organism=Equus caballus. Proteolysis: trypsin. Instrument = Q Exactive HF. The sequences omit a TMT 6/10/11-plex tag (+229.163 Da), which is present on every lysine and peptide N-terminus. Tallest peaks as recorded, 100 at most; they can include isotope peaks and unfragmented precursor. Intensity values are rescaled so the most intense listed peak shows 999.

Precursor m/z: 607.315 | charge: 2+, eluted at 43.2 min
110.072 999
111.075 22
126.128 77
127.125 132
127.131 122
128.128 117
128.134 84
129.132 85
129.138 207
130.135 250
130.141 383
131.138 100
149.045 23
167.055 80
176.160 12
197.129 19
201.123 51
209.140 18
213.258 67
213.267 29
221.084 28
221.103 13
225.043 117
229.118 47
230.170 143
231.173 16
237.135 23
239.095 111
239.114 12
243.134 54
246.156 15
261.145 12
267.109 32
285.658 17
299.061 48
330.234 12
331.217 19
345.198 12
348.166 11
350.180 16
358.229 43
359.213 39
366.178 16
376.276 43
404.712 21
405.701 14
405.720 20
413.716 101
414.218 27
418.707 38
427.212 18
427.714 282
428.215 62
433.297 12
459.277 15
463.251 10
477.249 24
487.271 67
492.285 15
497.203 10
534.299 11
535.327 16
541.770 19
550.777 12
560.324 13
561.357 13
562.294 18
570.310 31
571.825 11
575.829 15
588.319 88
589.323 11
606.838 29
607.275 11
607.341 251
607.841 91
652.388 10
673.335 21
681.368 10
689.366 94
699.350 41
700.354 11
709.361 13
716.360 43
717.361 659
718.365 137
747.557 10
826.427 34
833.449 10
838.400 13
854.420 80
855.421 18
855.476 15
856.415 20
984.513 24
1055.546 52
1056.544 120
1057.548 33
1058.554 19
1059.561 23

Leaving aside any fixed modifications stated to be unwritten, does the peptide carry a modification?
Nope.

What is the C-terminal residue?
Leucine or isoleucine (L/I)

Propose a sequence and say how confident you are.
QETEHVEL
Certainty: 99%

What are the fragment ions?
110.072 -> imm H | 111.075 -> imm H iso1 | 126.128 -> reporter ion | 127.125 -> reporter ion | 127.131 -> reporter ion | 128.128 -> reporter ion | 128.134 -> reporter ion | 129.132 -> reporter ion | 129.138 -> reporter ion | 130.135 -> reporter ion | 130.141 -> reporter ion | 131.138 -> reporter ion | 201.123 -> internal-VE-28 | 209.140 -> internal-HV-28 | 229.118 -> internal-VE | 230.170 -> cleaved tag | 231.173 -> cleaved tag iso1 | 237.135 -> internal-HV | 239.114 -> internal-EH-28 | 243.134 -> y2-18 | 261.145 -> y2 | 267.109 -> internal-EH | 330.234 -> a1 | 348.166 -> internal-EHV-18 | 358.229 -> b1 | 366.178 -> internal-EHV | 418.707 -> b5-18^2+ | 427.714 -> b5^2+ | 428.215 -> b5^2+ iso1 | 459.277 -> a2 | 477.249 -> b6^2+ | 487.271 -> b2 | 497.203 -> internal-ETEH | 541.770 -> b7^2+ | 560.324 -> a3 | 570.310 -> b3-18 | 588.319 -> b3 | 589.323 -> b3 iso1 | 689.366 -> a4 | 699.350 -> b4-18 | 700.354 -> b4-18 iso1 | 717.361 -> b4 | 718.365 -> b4 iso1 | 826.427 -> a5 | 838.400 -> y7-18 | 854.420 -> b5 | 855.421 -> b5 iso1

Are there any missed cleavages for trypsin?
No missed sites.

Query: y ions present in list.
y2.

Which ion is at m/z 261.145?
m/z 261.145 = y2; the last 2 residues (EL), charge 1+.

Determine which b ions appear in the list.
b1, b2, b3, b4, b5, b6 and b7.